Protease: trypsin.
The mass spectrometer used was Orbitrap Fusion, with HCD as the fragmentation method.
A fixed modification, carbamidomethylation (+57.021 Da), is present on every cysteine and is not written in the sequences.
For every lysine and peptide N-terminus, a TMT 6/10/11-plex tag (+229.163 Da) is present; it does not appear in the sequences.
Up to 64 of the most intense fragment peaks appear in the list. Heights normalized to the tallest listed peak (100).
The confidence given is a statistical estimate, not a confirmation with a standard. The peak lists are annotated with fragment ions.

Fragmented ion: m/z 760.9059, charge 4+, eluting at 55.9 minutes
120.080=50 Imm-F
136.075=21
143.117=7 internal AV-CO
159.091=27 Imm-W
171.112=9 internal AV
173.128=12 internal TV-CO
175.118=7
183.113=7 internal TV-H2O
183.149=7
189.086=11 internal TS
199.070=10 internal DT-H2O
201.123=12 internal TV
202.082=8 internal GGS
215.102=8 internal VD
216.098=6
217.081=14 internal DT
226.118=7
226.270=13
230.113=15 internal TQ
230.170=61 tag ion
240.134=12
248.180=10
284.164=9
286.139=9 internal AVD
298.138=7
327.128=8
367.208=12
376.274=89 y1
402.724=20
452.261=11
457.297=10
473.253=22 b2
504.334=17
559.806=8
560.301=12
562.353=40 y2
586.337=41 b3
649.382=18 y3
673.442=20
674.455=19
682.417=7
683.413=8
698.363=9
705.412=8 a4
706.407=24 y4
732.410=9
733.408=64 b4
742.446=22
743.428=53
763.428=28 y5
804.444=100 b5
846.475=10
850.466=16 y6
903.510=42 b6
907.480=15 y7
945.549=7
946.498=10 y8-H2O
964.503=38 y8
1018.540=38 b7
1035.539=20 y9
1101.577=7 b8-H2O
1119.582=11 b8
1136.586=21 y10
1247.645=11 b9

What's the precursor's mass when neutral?
3039.594 Da, calculated as (m/z − 1.00728) × 4.

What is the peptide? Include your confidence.
QDLFAVDTQVGTVTSLTAGGSGGSWK [confident, 99%]

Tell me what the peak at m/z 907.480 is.
m/z 907.480 = y7; the last 7 residues (GSGGSWK), charge 1+.

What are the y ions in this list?
y1, y2, y3, y4, y5, y6, y7, y8, y9 and y10.

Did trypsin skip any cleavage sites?
No missed cleavages.